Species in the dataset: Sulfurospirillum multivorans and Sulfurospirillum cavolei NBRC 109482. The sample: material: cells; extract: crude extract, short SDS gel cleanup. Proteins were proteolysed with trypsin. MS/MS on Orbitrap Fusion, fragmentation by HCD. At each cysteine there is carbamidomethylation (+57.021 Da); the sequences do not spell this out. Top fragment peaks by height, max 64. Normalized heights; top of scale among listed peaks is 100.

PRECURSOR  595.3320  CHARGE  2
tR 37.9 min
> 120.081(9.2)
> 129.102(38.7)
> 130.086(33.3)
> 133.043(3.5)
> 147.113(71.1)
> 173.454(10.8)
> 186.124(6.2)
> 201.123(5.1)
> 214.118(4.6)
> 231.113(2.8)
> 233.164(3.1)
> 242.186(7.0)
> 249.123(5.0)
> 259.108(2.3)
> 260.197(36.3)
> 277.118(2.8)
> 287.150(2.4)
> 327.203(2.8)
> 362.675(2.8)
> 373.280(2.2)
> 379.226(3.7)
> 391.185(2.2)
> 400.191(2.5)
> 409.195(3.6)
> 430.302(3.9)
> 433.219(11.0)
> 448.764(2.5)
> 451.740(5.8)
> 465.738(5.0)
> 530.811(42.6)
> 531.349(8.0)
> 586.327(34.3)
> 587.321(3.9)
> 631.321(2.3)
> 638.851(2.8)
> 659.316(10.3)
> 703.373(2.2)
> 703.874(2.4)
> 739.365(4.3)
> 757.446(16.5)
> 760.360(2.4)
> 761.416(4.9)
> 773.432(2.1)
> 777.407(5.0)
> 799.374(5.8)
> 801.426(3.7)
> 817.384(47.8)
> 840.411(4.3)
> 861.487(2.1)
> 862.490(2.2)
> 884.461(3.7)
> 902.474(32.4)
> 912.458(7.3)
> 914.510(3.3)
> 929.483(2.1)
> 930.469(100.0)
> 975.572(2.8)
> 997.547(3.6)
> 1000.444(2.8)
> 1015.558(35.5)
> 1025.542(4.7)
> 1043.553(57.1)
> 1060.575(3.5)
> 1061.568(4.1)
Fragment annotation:
mz,ion
147.11,y1
260.20,y2
373.28,y3
430.30,y4
531.35,y5
757.45,y7
379.23,y7++
530.81,y9++
277.12,b2
433.22,b3
659.32,b5
760.36,b6
817.38,b7
409.20,b7++
930.47,b8
465.74,b8++
1043.55,b9
129.10,y1-H2O
130.09,y1-NH3
242.19,y2-H2O
448.76,y8-NH3++
259.11,b2-H2O
799.37,b7-H2O
400.19,b7-H2O++
912.46,b8-H2O
1025.54,b9-H2O
249.12,a2
631.32,a5
902.47,a8
1015.56,a9
586.33,precursor-H2O++
120.08,imm. F
Potential peptides:
- EFRPETGLLK - very strong, 99%
PTMs: none
Intensity explained: 85%
Cleavages seen: 8 of 9
Order taken from the database: P4-E5